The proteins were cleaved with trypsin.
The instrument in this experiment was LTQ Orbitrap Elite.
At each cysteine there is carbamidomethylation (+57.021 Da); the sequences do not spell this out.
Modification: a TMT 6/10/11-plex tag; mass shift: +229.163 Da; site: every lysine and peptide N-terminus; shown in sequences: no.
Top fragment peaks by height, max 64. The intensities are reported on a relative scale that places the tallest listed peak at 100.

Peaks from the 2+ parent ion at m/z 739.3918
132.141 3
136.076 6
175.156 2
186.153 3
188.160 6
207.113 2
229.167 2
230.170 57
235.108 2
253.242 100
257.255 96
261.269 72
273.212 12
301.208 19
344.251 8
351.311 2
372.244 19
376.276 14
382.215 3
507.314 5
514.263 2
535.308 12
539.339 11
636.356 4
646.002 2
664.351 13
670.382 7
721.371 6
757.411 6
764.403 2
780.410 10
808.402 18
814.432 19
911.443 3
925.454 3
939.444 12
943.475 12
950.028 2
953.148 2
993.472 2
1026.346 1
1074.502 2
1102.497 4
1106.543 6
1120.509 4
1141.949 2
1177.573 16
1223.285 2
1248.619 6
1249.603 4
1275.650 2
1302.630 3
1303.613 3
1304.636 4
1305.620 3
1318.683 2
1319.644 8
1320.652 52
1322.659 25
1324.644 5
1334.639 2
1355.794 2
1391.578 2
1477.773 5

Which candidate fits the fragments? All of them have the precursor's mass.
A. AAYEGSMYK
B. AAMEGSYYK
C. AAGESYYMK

Option A: AAYEGSMYK. Compare the matched b and y ions: 16 for A, 8 for B and 9 for C.

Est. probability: 99%
Labelled peaks: 230.170 intact tag, 301.208 b1, 372.244 b2, 814.432 y5, 808.402 b6, 1177.573 y8, 376.276 y1, 664.351 b4, 535.308 b3, 273.212 a1, 943.475 y6, 939.444 b7, 539.339 y2, 780.410 a6, 344.251 a2, 670.382 y3, 721.371 b5, 1106.543 y7, 757.411 y4, 136.076 imm Y, 507.314 a3, 1477.773 precursor, 636.356 a4, 1102.497 b8, 911.443 a7